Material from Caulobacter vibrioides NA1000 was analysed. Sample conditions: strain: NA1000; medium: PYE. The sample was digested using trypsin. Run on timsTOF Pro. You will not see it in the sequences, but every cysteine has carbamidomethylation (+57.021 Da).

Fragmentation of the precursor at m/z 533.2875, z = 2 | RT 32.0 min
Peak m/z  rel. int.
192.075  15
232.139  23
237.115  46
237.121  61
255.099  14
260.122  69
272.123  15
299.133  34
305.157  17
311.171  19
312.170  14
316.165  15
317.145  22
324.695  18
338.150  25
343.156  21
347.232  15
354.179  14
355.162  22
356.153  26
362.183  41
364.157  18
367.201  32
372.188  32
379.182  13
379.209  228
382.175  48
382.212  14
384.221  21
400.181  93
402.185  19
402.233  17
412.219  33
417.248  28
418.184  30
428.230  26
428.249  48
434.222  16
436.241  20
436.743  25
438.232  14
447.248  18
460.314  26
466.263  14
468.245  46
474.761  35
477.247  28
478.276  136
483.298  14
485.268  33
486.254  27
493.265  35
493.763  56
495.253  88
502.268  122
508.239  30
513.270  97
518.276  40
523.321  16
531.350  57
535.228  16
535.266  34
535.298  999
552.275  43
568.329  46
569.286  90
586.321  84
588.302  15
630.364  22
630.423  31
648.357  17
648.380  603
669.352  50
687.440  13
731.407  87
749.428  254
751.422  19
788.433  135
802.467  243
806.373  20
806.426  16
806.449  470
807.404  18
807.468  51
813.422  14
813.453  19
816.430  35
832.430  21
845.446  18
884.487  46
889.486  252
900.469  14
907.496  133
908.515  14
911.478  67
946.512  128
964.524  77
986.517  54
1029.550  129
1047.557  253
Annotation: y_2 +GR (232.139), y_3 +F (379.209), y_4 +V (478.276), y_5 +G (535.298), y_6 +L (648.380), y_6^2 (324.695), y_7 +T (749.428), y_8 +G (806.449), y_9 +T (907.496), y_10 +G (964.524), b_3 +TGT (260.122), b_4 +G (317.145), b_7 +TLG (588.302), y_3-NH3 (362.183), y_5-NH3 (518.276), y_7-H2O (731.407), y_8-H2O (788.433), y_9-H2O (889.486), y_10-H2O (946.512), b_4-H2O (299.133), b_5-H2O (400.181), b_6-H2O (513.270), b_8-H2O (669.352), b_9-H2O (816.430), LGVF internal (417.248)
Best hit: TGTGTLGVFGR, secure, 99%
Modified residues: none
Calculated monoisotopic mass: 1064.5615 Da
Bond coverage: 9 of 10
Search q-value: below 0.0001
Source protein: Thymidylate synthase (thyA, Q9A6H0)
Position in protein: 38-48